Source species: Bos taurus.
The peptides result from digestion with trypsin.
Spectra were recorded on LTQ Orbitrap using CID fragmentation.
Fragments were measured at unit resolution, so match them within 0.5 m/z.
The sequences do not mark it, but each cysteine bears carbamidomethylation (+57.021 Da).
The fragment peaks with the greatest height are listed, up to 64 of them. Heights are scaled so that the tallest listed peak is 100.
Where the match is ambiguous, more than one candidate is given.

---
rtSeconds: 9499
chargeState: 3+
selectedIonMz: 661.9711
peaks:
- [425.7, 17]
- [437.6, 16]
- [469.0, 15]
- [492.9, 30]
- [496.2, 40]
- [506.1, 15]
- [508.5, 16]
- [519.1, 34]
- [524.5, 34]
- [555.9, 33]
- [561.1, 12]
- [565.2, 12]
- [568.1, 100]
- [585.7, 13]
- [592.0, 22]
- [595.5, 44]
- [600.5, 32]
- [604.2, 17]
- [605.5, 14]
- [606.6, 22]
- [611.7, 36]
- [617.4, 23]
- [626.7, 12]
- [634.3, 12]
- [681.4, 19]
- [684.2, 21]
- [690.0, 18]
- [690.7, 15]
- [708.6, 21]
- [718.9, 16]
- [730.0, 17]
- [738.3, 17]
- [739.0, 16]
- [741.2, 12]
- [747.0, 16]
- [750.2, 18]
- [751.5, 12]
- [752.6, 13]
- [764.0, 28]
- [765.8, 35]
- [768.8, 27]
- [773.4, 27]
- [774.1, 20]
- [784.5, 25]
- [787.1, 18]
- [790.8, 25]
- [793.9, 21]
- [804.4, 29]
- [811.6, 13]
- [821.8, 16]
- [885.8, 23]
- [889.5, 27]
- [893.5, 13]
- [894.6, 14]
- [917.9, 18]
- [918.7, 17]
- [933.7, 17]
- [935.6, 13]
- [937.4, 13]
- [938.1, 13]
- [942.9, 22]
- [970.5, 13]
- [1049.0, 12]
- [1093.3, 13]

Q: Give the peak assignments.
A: 437.6 [y3], 508.5 [y4], 524.5 [y9(2+)], 568.1 [y10(2+)], 595.5 [y5], 690.0 [y12(2+)], 708.6 [y6], 765.8 [b14-H2O(2+)], 821.8 [y7]

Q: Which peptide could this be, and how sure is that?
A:
- MEDTEPFSPELLSAMMR - confident

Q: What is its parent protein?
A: Guanine nucleotide-binding protein G(o) subunit alpha (GNAO1, P08239), residues 114 to 130.

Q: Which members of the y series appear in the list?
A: y3, y4, y5, y6, y7, y9, y10 and y12.